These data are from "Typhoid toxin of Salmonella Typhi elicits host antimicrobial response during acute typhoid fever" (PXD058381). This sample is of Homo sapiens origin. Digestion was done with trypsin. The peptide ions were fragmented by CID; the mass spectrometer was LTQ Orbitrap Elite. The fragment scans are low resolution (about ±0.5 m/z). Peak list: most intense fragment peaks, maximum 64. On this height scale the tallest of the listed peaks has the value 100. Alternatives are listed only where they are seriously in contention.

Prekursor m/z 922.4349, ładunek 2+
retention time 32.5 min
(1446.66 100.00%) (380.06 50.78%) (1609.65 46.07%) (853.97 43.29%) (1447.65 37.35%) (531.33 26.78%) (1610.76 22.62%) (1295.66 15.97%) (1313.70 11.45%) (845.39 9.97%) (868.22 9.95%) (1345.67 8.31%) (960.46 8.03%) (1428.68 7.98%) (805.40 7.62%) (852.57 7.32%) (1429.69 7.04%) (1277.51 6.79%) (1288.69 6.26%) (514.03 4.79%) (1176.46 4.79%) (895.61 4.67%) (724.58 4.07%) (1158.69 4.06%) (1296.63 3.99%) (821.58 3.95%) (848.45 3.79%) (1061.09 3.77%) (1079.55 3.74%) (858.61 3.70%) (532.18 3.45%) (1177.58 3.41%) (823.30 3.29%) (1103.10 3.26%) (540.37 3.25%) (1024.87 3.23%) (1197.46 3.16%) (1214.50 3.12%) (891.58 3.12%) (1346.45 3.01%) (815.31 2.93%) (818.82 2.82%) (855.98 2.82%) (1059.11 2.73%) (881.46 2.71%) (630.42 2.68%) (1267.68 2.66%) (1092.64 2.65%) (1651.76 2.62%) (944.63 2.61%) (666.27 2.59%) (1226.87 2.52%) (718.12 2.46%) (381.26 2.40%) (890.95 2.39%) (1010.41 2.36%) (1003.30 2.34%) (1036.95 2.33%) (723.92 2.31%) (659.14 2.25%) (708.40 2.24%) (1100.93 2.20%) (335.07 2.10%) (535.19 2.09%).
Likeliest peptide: HPYTGPSC[Carbamidomethyl]SQVVPVC[Carbamidomethyl]R
Posterior probability: 0.99
Also possible: none close
Elemental formula: C78H122N24O24S2; Calculated monoisotopic mass: 1842.8505 Da; Precursor error: +2.6 ppm; Cleavages seen: 9 of 15; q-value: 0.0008; From protein: Factor VII-activating protease (HABP2, Q14520); Neutral mass: 1842.855 Da; Order not shown by the fragments: P6-C8, S9-V11, P13-V14, C15-R16
Assignments: y2+ = 335.07, b3-H2O+ = 380.06, y4+ = 531.33, y4+ 13C = 532.18, y5+ = 630.42, y13++ = 723.92, y14++ = 805.40, y15-H2O++ or y15-NH3++ = 845.39, y15++ = 853.97, y8+ = 944.63, b11-NH3+ = 1197.46, b11+ = 1214.50, y11+ = 1288.69, b12-H2O+ = 1295.66, b12+ = 1313.70, y12+ = 1345.67, y13-H2O+ = 1428.68, y13+ = 1446.66, y13+ 13C = 1447.65, y14+ = 1609.65, y14+ 13C = 1610.76, b15-H2O+ = 1651.76